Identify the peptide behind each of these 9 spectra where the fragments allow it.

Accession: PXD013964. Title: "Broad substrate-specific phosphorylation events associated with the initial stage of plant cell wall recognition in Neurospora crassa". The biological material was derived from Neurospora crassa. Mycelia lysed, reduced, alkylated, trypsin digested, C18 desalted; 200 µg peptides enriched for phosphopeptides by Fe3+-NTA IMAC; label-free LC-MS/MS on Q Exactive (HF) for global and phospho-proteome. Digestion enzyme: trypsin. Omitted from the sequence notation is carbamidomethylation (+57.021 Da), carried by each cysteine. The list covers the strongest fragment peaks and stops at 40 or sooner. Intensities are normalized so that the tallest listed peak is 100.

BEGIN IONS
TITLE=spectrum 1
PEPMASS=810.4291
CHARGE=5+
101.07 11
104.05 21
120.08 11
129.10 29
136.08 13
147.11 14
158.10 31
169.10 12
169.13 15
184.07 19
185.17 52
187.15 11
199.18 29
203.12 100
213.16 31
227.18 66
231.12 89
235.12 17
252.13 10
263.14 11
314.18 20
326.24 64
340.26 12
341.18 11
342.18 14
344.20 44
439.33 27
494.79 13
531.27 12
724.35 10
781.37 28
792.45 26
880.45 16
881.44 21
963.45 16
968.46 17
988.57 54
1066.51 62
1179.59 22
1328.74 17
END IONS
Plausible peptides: unknown

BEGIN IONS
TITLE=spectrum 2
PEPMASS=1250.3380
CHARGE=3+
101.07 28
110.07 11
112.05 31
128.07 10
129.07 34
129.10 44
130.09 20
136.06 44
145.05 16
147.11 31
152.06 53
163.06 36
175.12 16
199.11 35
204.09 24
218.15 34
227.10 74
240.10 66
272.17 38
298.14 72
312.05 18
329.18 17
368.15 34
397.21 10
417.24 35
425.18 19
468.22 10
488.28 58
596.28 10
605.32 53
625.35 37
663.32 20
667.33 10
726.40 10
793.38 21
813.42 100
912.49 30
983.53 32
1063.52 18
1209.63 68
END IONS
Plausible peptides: none found

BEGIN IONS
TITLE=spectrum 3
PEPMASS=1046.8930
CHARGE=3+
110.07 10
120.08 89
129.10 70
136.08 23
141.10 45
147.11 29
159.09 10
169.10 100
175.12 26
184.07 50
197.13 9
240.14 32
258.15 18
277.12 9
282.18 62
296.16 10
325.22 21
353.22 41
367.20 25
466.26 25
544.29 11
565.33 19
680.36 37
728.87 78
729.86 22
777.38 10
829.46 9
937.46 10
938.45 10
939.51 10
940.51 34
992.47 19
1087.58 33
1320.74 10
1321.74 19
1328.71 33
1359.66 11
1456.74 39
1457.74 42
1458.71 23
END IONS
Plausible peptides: no reliable match

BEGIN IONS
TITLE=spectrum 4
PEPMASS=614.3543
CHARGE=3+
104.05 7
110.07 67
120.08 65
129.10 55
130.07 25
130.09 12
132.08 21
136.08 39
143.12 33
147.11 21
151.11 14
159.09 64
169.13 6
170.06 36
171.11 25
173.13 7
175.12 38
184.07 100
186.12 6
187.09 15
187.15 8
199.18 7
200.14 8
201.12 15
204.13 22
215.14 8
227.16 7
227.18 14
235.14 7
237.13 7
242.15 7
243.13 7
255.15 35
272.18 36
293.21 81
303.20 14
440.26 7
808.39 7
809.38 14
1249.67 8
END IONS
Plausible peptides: unknown

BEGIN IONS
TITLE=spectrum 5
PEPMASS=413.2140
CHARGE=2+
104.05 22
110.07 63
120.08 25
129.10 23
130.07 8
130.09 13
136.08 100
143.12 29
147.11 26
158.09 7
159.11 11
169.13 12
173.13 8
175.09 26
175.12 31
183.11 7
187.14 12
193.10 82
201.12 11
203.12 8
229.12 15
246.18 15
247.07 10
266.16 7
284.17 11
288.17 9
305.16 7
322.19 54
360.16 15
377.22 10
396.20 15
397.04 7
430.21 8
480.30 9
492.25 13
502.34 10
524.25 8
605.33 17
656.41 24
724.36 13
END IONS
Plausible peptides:
1) GYLDMVK, high
Interpreted peaks: 147.11 [y1], 246.18 [y2], 377.22 [y3], 492.25 [y4], 605.33 [y5], 129.10 [y1-H2O], 130.09 [y1-NH3], 193.10 [a2], 360.16 [int(LDM)], 104.05 [imm M], 136.08 [imm Y]

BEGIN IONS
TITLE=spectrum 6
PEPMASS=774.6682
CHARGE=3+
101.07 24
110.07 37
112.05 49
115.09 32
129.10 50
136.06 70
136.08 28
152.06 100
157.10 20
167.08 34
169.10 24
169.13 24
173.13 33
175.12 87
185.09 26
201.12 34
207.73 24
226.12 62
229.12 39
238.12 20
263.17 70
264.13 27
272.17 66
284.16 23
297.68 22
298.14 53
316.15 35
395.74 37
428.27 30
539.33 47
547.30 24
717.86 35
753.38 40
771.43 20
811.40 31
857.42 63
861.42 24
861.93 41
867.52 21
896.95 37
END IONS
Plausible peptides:
1) ADPSHLAPEDAYS(+79.97)PVS(+79.97)PPRR, very low
2) ADPS(+79.97)HLAPEDAYSPVS(+79.97)PPRR, very low
Interpreted peaks (best match): 175.12 [y1], 428.27 [y3], 263.17 [y4^2+], 297.68 [y5-H3PO4^2+], 395.74 [y7-H3PO4^2+], 110.07 [imm H], 136.08 [imm Y]

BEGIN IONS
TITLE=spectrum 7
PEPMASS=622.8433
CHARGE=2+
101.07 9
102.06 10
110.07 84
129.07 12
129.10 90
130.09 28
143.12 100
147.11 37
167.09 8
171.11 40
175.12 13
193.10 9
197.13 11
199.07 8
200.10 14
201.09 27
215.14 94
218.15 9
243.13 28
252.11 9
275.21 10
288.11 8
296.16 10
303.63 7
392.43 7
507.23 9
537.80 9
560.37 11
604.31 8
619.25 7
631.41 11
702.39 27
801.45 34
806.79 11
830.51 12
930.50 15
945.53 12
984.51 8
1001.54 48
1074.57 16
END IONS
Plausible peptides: unidentified

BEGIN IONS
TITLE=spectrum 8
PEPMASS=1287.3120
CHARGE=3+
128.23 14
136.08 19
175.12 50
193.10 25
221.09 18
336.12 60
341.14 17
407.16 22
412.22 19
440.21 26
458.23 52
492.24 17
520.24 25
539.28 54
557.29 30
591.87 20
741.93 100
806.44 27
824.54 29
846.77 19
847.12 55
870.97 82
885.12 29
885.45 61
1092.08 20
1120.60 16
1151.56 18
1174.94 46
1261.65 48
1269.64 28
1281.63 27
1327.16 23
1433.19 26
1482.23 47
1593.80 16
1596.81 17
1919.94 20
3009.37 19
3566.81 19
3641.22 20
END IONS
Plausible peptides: no reliable match

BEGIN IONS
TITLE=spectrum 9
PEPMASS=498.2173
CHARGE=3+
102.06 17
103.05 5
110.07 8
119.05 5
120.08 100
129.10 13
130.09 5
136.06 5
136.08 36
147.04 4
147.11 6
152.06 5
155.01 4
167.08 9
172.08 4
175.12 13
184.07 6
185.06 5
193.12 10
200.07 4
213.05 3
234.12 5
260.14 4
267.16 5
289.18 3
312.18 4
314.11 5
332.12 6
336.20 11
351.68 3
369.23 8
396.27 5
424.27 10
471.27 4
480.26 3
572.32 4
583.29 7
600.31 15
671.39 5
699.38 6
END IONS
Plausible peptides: no confident match